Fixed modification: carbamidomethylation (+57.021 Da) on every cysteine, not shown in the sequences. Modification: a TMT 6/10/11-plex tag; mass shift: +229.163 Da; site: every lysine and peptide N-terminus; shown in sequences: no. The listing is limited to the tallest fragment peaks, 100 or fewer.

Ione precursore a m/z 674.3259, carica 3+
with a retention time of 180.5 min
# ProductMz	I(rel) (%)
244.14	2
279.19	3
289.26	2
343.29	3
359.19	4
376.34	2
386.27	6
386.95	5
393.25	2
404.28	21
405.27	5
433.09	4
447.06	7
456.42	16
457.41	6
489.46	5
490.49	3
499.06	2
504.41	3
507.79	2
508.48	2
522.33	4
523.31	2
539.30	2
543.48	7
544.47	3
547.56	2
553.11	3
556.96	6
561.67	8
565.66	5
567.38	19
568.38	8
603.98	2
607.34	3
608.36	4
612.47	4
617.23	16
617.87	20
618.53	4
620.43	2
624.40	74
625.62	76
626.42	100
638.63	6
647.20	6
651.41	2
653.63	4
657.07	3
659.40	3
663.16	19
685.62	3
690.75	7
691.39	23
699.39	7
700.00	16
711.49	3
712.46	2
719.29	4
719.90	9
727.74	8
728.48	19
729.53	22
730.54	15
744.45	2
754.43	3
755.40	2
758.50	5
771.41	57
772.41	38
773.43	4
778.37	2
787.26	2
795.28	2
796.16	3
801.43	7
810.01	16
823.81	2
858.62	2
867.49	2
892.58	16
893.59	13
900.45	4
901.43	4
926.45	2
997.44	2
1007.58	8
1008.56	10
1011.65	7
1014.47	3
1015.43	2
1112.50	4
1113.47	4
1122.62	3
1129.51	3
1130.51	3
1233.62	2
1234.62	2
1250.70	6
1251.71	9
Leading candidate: LISWYDNEFGYS(fo)NR (probable)
Chemical formula: C90[13C]4H130N21[15N]O28
Calculated monoisotopic mass: 2019.9529 Da
Matched intensity: 41%
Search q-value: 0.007
Source protein: Glyceraldehyde-3-phosphate dehydrogenase (GAPDH, P04406)
Organism: Homo sapiens
Stretches of unproven order: N13-R14
Ions assigned:
289.26	y2
404.28	y3
567.38	y4
624.40	y5
771.41	y6
900.45	y7
1014.47	y8
507.79	y8(2+)
1129.51	y9
343.29	b1
456.42	b2
543.48	b3
729.53	b4
892.58	b5
1007.58	b6
1250.70	b8
625.62	b8(2+)
727.74	b10(2+)
607.34	y5-NH3
754.43	y6-NH3
711.49	b4-H2O
405.27	y3 isotope
457.41	b2 isotope
544.47	b3 isotope
568.38	y4 isotope
1015.43	y8 isotope

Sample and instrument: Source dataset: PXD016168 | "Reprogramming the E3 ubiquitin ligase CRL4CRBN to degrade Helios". The specimen is from Homo sapiens. Sample conditions: run type: fraction series; strain: Jurkat; material: cells; health: T-cell acute lymphoblastic leukemia cell line; time: 4 hours; tmt channels: vehicle (DMSO) x3, ALV1 1 µM, ALV2 1 µM; fraction: 23. The peptides result from digestion with trypsin. Spectra from Orbitrap Fusion Lumos, fragmentation method CID. Fragments were measured at unit resolution, so match them within 0.5 m/z.